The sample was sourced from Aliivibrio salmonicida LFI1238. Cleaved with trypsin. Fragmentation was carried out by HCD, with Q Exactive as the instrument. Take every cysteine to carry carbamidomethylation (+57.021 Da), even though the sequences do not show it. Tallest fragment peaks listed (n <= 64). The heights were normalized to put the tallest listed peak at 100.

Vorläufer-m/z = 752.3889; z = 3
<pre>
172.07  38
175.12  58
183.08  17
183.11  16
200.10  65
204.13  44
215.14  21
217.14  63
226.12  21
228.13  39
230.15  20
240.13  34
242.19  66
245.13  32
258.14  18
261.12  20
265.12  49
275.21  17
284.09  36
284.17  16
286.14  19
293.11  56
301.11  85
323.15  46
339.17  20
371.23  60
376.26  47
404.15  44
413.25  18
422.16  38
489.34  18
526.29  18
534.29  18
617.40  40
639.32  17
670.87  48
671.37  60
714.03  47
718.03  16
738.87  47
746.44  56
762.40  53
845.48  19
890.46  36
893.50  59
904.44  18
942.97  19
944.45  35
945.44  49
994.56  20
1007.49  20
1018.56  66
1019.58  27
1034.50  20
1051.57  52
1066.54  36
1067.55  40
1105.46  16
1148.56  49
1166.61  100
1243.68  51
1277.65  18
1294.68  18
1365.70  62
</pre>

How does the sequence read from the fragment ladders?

Since the precursor at m/z 752.3889 has charge 3+, its neutral mass is 2254.145 Da.

y ladder, read from the C-terminal end, beginning with water plus a proton (19.018):
y2 275.21: +256.19 = a mass that would fit K + K
y3 376.26: +101.05 = T
y4 489.34: +113.08 = L/I
y5 617.40: +128.06 = Q
y6 746.44: +129.04 = E
y7 893.50: +147.06 = F
y8 994.56: +101.06 = T
y9 1051.57: +57.01 = G
y10 1166.61: +115.04 = D
y11 1294.68: +128.07 = Q
y12 1365.70: +71.02 = A
Taking the last y ion from MH+ leaves 889.45 = a gap that this step does not resolve

b series, N-terminal residue first, counted from a proton (1.007):
b2 242.19: +241.18 = possibly K + L/I
b3 371.23: +129.04 = E
b4 534.29: +163.06 = Y
b6 762.40: +228.11 = possibly D + L/I, or E + V, or M + P
b7 890.46: +128.06 = Q

Putting the steps together: [241.18]EY[228.11]QAQDGTFEQLT[256.19]. This is not a full sequence. I and L are not distinguished.

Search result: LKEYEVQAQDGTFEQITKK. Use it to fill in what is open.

- LK: calculated 241.179, observed 241.18
- EV: calculated 228.111, observed 228.11
- KK: calculated 256.190, observed 256.19
Peptide mass: 2254.148 Da (calculated).

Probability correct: 0.99
Fragment annotation: 242.19 is b2, 275.21 is y2, 301.11 is internal-QDG, 371.23 is b3, 376.26 is y3, 404.15 is internal-EYE-H2O, 422.16 is internal-EYE, 489.34 is y4, 526.29 is y9 2+, 534.29 is b4, 617.40 is y5, 639.32 is y11-NH3 2+, 738.87 is y13-NH3 2+, 746.44 is y6, 762.40 is b6, 890.46 is b7, 893.50 is y7, 942.97 is y16 2+, 994.56 is y8, 1007.49 is y17 2+, 1051.57 is y9, 1166.61 is y10, 1277.65 is y11-NH3, 1294.68 is y11, 1365.70 is y12